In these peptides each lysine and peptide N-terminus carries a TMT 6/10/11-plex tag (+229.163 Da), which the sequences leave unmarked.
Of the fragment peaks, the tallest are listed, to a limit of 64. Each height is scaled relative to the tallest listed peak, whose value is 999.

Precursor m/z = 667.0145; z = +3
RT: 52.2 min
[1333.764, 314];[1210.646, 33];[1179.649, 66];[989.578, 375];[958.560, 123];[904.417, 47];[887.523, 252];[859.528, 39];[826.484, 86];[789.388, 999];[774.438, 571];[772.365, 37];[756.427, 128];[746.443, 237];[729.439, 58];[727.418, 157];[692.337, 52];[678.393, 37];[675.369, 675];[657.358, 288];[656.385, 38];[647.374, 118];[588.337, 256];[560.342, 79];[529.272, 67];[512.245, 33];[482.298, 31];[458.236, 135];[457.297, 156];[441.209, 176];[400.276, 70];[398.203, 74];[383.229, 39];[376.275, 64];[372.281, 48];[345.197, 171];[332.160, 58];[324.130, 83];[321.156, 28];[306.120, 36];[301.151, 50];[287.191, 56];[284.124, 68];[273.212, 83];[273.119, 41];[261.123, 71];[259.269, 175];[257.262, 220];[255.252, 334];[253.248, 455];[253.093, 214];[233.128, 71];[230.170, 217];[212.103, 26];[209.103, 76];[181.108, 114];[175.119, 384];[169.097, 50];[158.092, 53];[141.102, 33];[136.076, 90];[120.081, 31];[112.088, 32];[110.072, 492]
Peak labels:
175.119 y(1)+ +R
458.236 y(4)+ +PAD
529.272 y(5)+ +A
692.337 y(6)+ +Y
789.388 y(7)+ +P
904.417 y(8)+ +D
287.191 b(1)+ +G
400.276 b(2)+ +L
457.297 b(3)+ +G
588.337 b(4)+ +M
675.369 b(5)+ +S
774.438 b(6)+ +V
887.523 b(7)+ +I
958.560 b(8)+ +A
1210.646 b(10)+ +HD
158.092 y(1)-NH3+
273.119 y(2)-NH3+
441.209 y(4)-NH3+
512.245 y(5)-NH3+
772.365 y(7)-NH3+
657.358 b(5)-H2O+
756.427 b(6)-H2O+
372.281 a(2)+
560.342 a(4)+
647.374 a(5)+
746.443 a(6)+
859.528 a(7)+
141.102 internal AP-CO
169.097 internal AP
181.108 internal AH-CO
209.103 internal AH
233.128 internal PY-CO
253.093 internal HD
261.123 internal PY
284.124 internal PAD
324.130 internal AHD
332.160 internal PYA
110.072 imm. H
112.088 imm. R-NH3
136.076 imm. Y
230.170 cleaved tag
Call: GLGMSVIAHDPYAPADR
Assignment confidence: very strong
Modifications: only the fixed ones | Theoretical neutral mass: 1998.0196 Da | Precursor mass error: +1.0 ppm | Species: Pisum sativum | Measured neutral mass: 1998.022 Da
Likely co-fragmented peptide: DPTLAVVAYR, charge 2, m/z 667.39; its peaks: b(4)+ 656.385, y(6)+ 678.393, b(5)+ 727.418, b(6)+ 826.484, y(9)+ 989.578

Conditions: Sample from Lathyrus oleraceus subsp. oleraceus. Conditions of this sample: material: seed protein isolate. Proteins were digested with trypsin. Analysis was carried out on Q Exactive.